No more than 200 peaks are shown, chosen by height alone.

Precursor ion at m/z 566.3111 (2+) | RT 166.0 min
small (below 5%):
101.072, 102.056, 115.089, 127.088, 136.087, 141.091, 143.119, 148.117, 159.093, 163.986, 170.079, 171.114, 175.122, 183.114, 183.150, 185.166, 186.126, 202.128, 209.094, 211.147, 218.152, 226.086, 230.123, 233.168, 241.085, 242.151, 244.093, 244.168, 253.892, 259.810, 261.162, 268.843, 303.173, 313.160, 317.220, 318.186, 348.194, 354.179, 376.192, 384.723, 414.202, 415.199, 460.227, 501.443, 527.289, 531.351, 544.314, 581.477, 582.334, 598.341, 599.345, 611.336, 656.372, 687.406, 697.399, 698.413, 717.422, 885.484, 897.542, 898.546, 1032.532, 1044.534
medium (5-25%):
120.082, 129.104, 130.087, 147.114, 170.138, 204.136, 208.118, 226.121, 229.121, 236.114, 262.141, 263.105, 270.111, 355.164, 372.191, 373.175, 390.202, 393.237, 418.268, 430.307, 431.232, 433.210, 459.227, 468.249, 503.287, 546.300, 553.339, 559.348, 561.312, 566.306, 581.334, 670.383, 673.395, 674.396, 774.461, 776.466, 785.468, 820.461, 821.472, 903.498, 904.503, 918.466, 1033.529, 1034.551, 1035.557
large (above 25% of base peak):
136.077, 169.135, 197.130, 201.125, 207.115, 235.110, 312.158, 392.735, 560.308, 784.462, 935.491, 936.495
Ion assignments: imm(Q) 101.072 | imm(F) 120.082 | y1-H2O 129.104 | y1-NH3 130.087 | internal LG-CO 143.119 | y1 147.114 | y1 isotope 148.117 | a2 169.135 | a2 isotope 170.138 | internal LG 171.114 | b2 197.130 | internal FL-CO 233.168 | internal DF-CO 235.110 | internal DF-CO isotope 236.114 | internal LQ 242.151 | internal QD 244.093 | internal FL 261.162 | y2 262.141 | internal DF 263.105 | b3 312.158 | b3 isotope 313.160 | internal FLG 318.186 | y3-H2O 372.191 | y3-NH3 373.175 | internal DFL 376.192 | y3 390.202 | internal GLQD 414.202 | a4 431.232 | internal DFLG 433.210 | b4 459.227 | b4 isotope 460.227 | y8 2+ 468.249 | y4 503.287 | y5 560.308 | y5 isotope 561.312 | y6-NH3 656.372 | y6 673.395 | y6 isotope 674.396 | y7 820.461 | y7 isotope 821.472 | y8-NH3 918.466 | y8 935.491 | y8 isotope 936.495 | y9 1034.551 | y9 isotope 1035.557
Proposed peptide: PVDFLGLQDK - very strong
Modified residues: none | Precursor mass error: +9.2 ppm | Explained intensity: 54% | Bonds covered: 9 of 9 | Source protein: NADPH:adrenodoxin oxidoreductase, mitochondrial (FDXR, P22570) | Residues: 256-265 | Species: Homo sapiens
Probable second peptide in the scan: VEEGWLSLAK, 2+, precursor 566.31. Ions: y2 218.152 | b2 229.121 | y4 418.268 | y5 531.351 | y7 774.461 | y8 903.498

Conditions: Sample origin: Homo sapiens. The method of fragmentation was HCD.